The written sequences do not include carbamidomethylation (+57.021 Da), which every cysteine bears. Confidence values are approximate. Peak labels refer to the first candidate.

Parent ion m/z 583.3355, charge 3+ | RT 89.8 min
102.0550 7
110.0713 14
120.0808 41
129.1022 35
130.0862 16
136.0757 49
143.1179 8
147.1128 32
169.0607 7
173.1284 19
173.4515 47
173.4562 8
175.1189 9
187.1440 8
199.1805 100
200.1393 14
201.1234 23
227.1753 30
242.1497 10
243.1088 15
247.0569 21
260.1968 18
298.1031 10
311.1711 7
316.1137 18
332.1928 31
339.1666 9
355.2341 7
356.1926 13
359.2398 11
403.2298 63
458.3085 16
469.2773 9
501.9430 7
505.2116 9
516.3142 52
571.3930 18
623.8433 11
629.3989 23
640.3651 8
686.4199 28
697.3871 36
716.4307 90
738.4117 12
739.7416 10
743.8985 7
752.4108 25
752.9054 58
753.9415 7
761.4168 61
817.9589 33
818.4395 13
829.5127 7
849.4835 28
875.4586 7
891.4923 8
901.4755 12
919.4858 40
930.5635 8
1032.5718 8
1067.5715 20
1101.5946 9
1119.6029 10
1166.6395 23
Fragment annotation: {"129.1022": "y1-H2O", "130.0862": "y1-NH3", "147.1128": "y1", "173.1284": "int(IS-CO)", "199.1805": "a2", "201.1234": "int(IS)", "227.1753": "b2", "242.1497": "int(LQ)", "243.1088": "int(QN)", "332.1928": "y3", "355.2341": "b3", "356.1926": "int(LQN)", "403.2298": "y4", "469.2773": "b4", "516.3142": "y5", "629.3989": "y6", "640.3651": "y12++", "697.3871": "y13++", "716.4307": "y7", "752.4108": "y14-H2O++", "752.9054": "y14-NH3++", "761.4168": "y14++", "817.9589": "y15++", "818.4395": "b7", "829.5127": "y8", "891.4923": "a8", "901.4755": "b8-H2O", "919.4858": "b8", "930.5635": "y9", "1032.5718": "b9", "1067.5715": "y10", "1101.5946": "b10-H2O", "1119.6029": "b10", "1166.6395": "y11"}
Match: LLQNIVDTISLIAGQK + a sodium ion in place of a proton (+21.982 Da) (site open)
Estimated confidence: strong
Protein match: Large ribosomal subunit protein uL5 (rplE, A0AA86AQP0)
Location: 49-64
Neutral mass: 1746.985 Da

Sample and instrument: The study covers Sulfurospirillum multivorans and Sulfurospirillum cavolei NBRC 109482. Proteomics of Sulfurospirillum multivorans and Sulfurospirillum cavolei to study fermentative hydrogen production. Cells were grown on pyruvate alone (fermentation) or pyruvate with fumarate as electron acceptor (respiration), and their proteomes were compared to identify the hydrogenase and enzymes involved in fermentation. Conditions of this sample: material: cells; extract: crude extract, short SDS gel cleanup. The protease used was trypsin. Data were collected with HCD fragmentation on Orbitrap Fusion.